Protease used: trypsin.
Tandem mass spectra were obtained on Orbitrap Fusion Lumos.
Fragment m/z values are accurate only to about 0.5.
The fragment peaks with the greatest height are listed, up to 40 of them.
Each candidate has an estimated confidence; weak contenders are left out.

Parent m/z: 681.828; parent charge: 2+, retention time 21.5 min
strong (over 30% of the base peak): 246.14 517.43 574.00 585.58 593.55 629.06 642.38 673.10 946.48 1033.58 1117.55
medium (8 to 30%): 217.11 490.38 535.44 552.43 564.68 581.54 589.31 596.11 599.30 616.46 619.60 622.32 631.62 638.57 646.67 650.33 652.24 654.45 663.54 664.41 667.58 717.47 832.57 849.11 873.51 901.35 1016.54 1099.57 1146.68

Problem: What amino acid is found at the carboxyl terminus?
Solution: Arginine, R.

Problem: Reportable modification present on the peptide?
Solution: No modification to report.

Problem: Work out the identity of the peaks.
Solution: b2 217.11, y2 246.14, y4 490.38, y9^2+ 517.43, y10^2+ 574.00, y5 589.31, y11^2+ 638.57, precursor-H2O^2+ 673.10, y6 717.47, y7 832.57, b8 873.51, y8 946.48, y9-NH3 1016.54, y9 1033.58, b10-H2O 1099.57, b10 1117.55, y10 1146.68

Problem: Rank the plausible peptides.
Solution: SEISNDKVEDAR
Estimated probability: 99%